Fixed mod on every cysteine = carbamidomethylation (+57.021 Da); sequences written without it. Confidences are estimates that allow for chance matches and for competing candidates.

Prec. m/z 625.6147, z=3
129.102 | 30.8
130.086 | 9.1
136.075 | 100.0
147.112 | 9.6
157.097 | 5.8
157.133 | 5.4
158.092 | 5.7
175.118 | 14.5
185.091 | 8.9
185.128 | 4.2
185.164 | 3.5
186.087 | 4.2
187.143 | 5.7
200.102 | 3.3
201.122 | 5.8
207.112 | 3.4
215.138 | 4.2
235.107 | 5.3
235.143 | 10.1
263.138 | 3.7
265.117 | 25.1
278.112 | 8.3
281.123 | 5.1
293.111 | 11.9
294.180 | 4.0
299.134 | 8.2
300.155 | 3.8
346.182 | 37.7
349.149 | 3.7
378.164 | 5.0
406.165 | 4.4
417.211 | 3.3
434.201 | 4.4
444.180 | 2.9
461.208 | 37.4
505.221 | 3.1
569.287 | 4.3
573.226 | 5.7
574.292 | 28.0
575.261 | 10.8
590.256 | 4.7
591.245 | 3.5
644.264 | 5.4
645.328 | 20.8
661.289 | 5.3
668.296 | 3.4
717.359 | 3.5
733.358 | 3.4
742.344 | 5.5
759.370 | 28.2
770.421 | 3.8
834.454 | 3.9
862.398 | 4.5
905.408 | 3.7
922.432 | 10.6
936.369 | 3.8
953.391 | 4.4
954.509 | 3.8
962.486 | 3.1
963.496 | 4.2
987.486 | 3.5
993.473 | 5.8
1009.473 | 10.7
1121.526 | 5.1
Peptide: YEPSNYGAAYNAIDGNR
P(correct): 99%
Modified residues: none
Elemental formula: C81H115N23O29
Precursor mass error: -0.4 ppm
Intensity explained: 70%
Bonds covered: 10 of 16
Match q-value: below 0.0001
From protein: F-lectin (A0A190KRF1)
Residues: 36-52
Protein's organism: Sparus aurata
Peak assignments:
imm Y 136.075
internal PS-28 157.097
internal AI-28 157.133
y_1-17 158.092
y_1 175.118
internal PS 185.091
internal AI 185.128
internal NA 186.087
internal GAA 200.102
internal AY-28 207.112
internal AY 235.107
a_2 265.117
internal NY 278.112
internal PSN-18 281.123
b_2 293.111
internal PSN 299.134
internal AID 300.155
y_3 346.182
internal AYN 349.149
y_4-17 444.180
y_4 461.208
b_5-18 573.226
y_5 574.292
internal PSNYGA 590.256
y_6 645.328
y_7-17 742.344
y_7 759.370
y_8-17 905.408
y_8 922.432
b_9-17 936.369
b_9 953.391
y_9 993.473
y_11 1121.526

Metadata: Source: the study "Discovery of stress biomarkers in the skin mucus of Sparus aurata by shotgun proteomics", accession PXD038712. Taxon: Sparus aurata. The sample: material: skin mucus; treatment: hypoxia. The peptides result from digestion with trypsin. The spectra were recorded on Q Exactive.